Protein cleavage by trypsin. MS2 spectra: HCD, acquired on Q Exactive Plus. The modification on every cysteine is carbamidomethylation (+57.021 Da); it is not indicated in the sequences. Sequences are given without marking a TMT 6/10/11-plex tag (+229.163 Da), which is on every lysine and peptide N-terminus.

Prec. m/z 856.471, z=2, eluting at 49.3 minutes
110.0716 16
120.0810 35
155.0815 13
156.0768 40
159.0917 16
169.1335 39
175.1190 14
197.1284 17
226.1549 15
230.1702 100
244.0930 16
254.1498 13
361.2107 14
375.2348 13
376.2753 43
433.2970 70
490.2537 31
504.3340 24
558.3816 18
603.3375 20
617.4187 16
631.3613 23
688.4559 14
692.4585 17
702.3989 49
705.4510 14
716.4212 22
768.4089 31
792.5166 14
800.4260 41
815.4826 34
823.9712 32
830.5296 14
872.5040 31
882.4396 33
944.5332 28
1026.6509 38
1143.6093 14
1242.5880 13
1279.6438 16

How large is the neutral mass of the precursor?
The calculation (m/z − 1.00728) × 2 returns 1710.927 Da.

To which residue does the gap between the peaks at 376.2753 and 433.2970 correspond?
The interval measures 57.0217 and matches glycine (G), residue mass 57.0215.

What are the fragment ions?
376.2753 y(1) +K; 433.2970 y(2) +G; 768.4089 y(5) +YGD; 361.2107 b(1) +M; 490.2537 b(2) +E; 603.3375 b(3) +I; 716.4212 b(4) +L; 944.5332 b(6) +LD; 1279.6438 b(9) +YGD; 230.1702 whole tag

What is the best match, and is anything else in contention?
- MEILLDYGDGK - almost certain

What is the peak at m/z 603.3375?
Ion: b(3). m/z: 603.3375. Corresponds to the first 3 residues (MEI), charge 1+.

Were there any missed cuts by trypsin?
There are none.

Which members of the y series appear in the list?
y1, y2 and y5.